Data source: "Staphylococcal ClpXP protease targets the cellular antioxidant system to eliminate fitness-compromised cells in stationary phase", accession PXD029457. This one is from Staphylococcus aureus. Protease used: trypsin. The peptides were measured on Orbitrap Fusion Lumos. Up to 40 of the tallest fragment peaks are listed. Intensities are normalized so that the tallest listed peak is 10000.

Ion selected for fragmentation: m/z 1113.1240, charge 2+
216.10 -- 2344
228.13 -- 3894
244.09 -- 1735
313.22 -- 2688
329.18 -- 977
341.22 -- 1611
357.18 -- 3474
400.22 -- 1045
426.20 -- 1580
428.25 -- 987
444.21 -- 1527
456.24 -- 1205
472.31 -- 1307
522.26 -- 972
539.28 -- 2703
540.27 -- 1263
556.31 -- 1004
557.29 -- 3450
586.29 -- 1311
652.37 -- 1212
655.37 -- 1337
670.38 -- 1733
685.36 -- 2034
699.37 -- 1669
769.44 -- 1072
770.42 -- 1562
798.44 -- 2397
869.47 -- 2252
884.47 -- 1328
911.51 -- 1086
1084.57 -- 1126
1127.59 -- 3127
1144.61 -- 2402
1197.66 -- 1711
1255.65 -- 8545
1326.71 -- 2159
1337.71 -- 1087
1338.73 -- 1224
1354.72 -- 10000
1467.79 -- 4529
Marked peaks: 472.31 = y5 | 428.25 = b4 | 557.29 = b5 +E | 670.38 = b6 +I | 769.44 = b7 +V | 884.47 = b8 +D | 1127.59 = b10 +KD | 1255.65 = b11 +Q | 1354.72 = b12 +V | 1467.79 = b13 +L | 341.22 = y4-H2O | 539.28 = b5-H2O | 540.27 = b5-NH3 | 652.37 = b6-H2O | 1337.71 = b12-NH3 | 216.10 = int. SQ | 228.13 = int. IN | 244.09 = int. NE | 329.18 = int. SQI | 357.18 = int. INE | 400.22 = int. LASQ | 444.21 = int. SINE | 456.24 = int. NEIV
ID: LSINEIVDKDQVLASQIGGLL (confident, 99%)
Molecular formula: C98H169N25O33
Calculated mass: 2224.2315 Da
Precursor error: +0.9 ppm
Matched intensity: 68%
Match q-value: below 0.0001
Order taken from the database: L1-N4, K9-D10, A14-Q16, I17-L21